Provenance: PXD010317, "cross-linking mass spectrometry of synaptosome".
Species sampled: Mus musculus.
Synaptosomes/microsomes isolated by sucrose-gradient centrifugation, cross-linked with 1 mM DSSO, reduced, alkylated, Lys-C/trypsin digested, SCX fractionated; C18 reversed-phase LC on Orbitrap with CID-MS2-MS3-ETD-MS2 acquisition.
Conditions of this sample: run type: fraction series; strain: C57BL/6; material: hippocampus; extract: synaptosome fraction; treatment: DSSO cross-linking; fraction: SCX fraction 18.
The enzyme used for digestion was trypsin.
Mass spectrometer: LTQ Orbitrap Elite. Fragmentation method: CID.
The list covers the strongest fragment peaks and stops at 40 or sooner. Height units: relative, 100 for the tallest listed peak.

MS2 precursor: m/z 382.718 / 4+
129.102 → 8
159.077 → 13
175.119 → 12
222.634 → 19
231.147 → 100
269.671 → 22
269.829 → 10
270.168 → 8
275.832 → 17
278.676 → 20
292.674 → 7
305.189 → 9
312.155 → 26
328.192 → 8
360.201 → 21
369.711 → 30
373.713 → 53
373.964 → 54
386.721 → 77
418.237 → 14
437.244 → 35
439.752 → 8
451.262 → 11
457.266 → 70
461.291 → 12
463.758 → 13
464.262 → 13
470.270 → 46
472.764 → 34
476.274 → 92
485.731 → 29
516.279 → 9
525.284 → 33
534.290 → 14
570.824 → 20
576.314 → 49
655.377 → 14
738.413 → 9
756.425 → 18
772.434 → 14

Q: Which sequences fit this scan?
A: TGTKPVATPVDWKK
Estimated probability: 0.99
Lower-ranked matches: none found

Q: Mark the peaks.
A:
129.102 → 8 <y1-H2O>
159.077 → 13 <b2>
175.119 → 12 <?>
222.634 → 19 <y3-NH3(2+)>
231.147 → 100 <y3(2+)>
269.671 → 22 <?>
269.829 → 10 <?>
270.168 → 8 <?>
275.832 → 17 <?>
278.676 → 20 <?>
292.674 → 7 <b6(2+)>
305.189 → 9 <?>
312.155 → 26 <int(PVD)>
328.192 → 8 <b7(2+)>
360.201 → 21 <?>
369.711 → 30 <b8-H2O(2+)>
373.713 → 53 <?>
373.964 → 54 <?>
386.721 → 77 <y6(2+)>
418.237 → 14 <b9-H2O(2+)>
437.244 → 35 <y7(2+)>
439.752 → 8 <?>
451.262 → 11 <?>
457.266 → 70 <y12(3+)>
461.291 → 12 <y3>
463.758 → 13 <y8-H2O(2+)>
464.262 → 13 <y8-H2O(2+) M+1>
470.270 → 46 <?>
472.764 → 34 <y8(2+)>
476.274 → 92 <y13(3+)>
485.731 → 29 <?>
516.279 → 9 <?>
525.284 → 33 <b11-H2O(2+)>
534.290 → 14 <b11(2+)>
570.824 → 20 <y10(2+)>
576.314 → 49 <y4>
655.377 → 14 <b7>
738.413 → 9 <b8-H2O>
756.425 → 18 <b8>
772.434 → 14 <y6>

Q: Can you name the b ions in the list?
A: b2, b6, b7, b8 and b11.

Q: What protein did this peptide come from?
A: Peroxiredoxin-6 (Prdx6, O08709), residues 170 to 183.

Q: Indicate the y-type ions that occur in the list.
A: y3, y4, y6, y7, y8, y10, y12 and y13.

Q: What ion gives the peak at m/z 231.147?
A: For m/z 231.147, the assignment is y3(2+): the last 3 residues (WKK), charge 2+.